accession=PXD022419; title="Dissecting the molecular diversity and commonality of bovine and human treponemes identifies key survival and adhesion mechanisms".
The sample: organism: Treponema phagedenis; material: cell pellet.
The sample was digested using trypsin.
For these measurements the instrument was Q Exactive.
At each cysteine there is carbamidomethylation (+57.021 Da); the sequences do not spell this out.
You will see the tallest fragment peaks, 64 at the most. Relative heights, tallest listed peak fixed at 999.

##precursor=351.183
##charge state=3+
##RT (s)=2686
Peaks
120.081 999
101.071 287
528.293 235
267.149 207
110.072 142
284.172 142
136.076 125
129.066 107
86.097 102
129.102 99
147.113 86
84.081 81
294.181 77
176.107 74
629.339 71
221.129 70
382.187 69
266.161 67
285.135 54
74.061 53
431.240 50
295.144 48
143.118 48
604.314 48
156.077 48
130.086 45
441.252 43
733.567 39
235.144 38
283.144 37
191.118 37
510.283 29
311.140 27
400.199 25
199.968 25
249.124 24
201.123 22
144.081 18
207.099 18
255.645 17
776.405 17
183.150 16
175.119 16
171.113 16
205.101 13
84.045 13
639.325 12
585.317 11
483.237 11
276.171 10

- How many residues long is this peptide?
  Number of residues: 9.

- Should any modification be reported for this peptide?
  None.

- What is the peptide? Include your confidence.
  GAFFTPFHK
Probability correct: 0.99

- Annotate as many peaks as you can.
  120.081 -> F immonium | 101.071 -> a2 | 528.293 -> y4 | 267.149 -> y2-NH3 | 110.072 -> H immonium | 284.172 -> y2 | 129.066 -> b2 | 129.102 -> y1-H2O | 147.113 -> y1 | 84.081 -> K-NH3 immonium | 629.339 -> y5 | 221.129 -> int. FT-CO | 382.187 -> int. PFH | 266.161 -> y2-H2O | 285.135 -> int. FH | 74.061 -> y1^2 | 431.240 -> y3 | 295.144 -> int. FF | 130.086 -> y1-NH3 | 510.283 -> y4-H2O | 249.124 -> int. FT | 776.405 -> y6 | 483.237 -> int. TPFH

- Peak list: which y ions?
  y1, y2, y3, y4, y5 and y6.

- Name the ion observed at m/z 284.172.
  Ion y2 is the peak at m/z 284.172: the last 2 residues (HK), charge 1+.